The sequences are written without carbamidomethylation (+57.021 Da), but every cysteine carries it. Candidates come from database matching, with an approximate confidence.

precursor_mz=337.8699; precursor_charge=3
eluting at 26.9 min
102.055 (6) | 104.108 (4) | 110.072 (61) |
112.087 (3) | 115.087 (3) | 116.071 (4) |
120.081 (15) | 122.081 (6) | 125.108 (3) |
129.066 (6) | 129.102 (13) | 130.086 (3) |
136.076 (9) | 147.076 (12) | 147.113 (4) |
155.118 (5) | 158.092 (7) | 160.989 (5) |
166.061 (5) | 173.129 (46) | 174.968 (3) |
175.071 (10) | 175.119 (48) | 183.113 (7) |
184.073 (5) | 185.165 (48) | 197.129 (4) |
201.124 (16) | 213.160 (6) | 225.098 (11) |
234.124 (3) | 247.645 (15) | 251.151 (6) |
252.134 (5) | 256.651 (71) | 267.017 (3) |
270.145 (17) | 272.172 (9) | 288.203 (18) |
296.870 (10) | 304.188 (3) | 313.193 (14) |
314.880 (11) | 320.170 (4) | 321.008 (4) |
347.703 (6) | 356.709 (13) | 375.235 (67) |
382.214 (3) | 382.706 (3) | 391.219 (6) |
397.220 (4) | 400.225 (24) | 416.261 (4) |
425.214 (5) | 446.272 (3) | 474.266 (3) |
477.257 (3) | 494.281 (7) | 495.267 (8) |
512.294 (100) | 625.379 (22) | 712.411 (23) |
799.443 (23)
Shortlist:
#1 VLSSIHSLR [99%]
Mods: none
Monoisotopic mass: 1010.5873 Da
Precursor error: +0.6 ppm
Matched intensity: 79%
Backbone bonds with an ion: 7 of 8
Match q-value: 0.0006
Precursor neutral mass: 1010.588 Da
Assigned peaks:
110.072,immonium H
112.087,immonium R-NH3
147.076,int. SS-CO
158.092,y1-NH3
173.129,int. LS-CO
175.071,int. SS
175.119,y1
183.113,int. LS-H2O
185.165,a2
201.124,int. LS
213.160,b2
225.098,int. HS
247.645,y4-H2O(2+)
251.151,int. IH
256.651,y4(2+)
288.203,y2
304.188,y5-H2O(2+)
313.193,y5(2+)
347.703,y6-H2O(2+)
356.709,y6(2+)
375.235,y3
391.219,y7-H2O(2+)
400.225,y7(2+)
425.214,int. SSIH
494.281,y4-H2O
495.267,y4-NH3
512.294,y4
625.379,y5
712.411,y6
799.443,y7

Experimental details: Organism: Macrostomum lignano. Sample details: strain: DV1. Cleavage enzyme: trypsin. Acquisition: HCD on Q Exactive.